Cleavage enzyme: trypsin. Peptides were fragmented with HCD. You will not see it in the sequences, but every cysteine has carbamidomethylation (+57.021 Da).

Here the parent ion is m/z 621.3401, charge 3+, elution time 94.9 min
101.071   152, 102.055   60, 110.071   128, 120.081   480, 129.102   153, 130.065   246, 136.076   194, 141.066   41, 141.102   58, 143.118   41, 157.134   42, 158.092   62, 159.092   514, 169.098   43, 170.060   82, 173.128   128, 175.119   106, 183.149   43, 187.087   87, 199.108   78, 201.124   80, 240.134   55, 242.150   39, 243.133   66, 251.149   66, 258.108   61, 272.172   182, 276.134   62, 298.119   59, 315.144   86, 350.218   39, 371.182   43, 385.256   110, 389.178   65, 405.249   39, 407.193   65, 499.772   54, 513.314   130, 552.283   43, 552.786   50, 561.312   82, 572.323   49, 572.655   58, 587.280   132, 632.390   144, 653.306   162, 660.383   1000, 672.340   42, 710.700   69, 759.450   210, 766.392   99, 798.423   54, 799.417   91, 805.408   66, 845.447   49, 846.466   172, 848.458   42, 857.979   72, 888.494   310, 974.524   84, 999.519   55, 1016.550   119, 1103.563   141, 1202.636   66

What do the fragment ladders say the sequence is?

A precursor at m/z 621.3401 with charge 3+ means a neutral mass of 1860.998 Da.

Starting from water plus a proton (19.018), the y series reads from the C-terminus:
y1 175.119: +156.101 = R
y2 272.172: +97.053 = P
y3 385.256: +113.084 = L/I
y4 513.314: +128.058 = Q
y6 759.450: +246.136 = a gap that fits F + V (order open)
y7 888.494: +129.044 = E
y8 1016.550: +128.056 = Q
MH+ - last y ion: 845.46 = unidentified residues

The b-ion series, read from the N-terminus, with a start of 1.007 (one proton):
b 561.312: +560.305 = unidentified residues
b 660.383: +99.071 = V
b 846.466: +186.083 = W
b 974.524: +128.058 = Q
b 1103.563: +129.039 = E
b 1202.636: +99.073 = V

Joining the ladders at b 1202.636 and y 513.314: 147.06 = F

Result: <560.305>VWQEVFQLPR, incomplete where a mass is shown. Leu and Ile weigh the same, so both are written L.

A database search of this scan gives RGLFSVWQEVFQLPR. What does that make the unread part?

Gap 560.305 -> RGLFS (560.307)
Total: 1861.000 Da calculated, 1860.998 Da from the precursor.

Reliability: secure
Labelled peaks:
| m/z | ion |
|---|---|
| 175.119 | y1 |
| 272.172 | y2 |
| 385.256 | y3 |
| 513.314 | y4 |
| 759.450 | y6 |
| 888.494 | y7 |
| 1016.550 | y8 |
| 561.312 | b5 |
| 660.383 | b6 |
| 846.466 | b7 |
| 974.524 | b8 |
| 1103.563 | b9 |
| 552.283 | b9++ |
| 1202.636 | b10 |
| 158.092 | y1-NH3 |
| 999.519 | y8-NH3 |
| 499.772 | y8-H2O++ |
| 632.390 | a6 |
| 242.150 | internal-QL |
| 258.108 | internal-QE |
| 276.134 | internal-FQ |
| 315.144 | internal-WQ |
| 101.071 | imm Q |
| 102.055 | imm E |
| 120.081 | imm F |
| 159.092 | imm W |
| 552.786 | b9++ 13C |